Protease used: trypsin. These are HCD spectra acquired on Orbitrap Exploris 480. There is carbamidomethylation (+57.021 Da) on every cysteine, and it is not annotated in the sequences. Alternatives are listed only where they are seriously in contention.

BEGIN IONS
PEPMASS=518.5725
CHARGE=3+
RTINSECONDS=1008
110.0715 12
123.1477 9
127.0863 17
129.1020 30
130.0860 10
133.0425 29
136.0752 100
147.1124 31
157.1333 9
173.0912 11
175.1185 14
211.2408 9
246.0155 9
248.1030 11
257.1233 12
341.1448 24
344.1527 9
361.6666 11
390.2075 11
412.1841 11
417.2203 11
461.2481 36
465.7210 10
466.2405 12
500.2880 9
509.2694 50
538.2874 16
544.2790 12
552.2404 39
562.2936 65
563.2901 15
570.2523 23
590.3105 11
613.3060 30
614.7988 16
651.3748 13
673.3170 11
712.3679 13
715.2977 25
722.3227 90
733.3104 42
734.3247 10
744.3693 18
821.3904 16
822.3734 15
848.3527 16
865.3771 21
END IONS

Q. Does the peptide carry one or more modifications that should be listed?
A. No modification to report.

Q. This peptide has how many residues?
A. Residues: 14.

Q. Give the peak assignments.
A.
136.08 imm. Y
722.32 y6
562.29 y5
733.31 b7
552.24 b6-18
461.25 y4
133.04 imm. C(cam)
715.30 b7-18
341.14 b3
570.25 b6
821.39 y7
175.12 y1
544.28 y5-18
361.67 y6^2
390.21 y3
412.18 b4
173.09 internal-TA

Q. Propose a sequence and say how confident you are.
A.
- PQDAGTYVCTATNR	0.99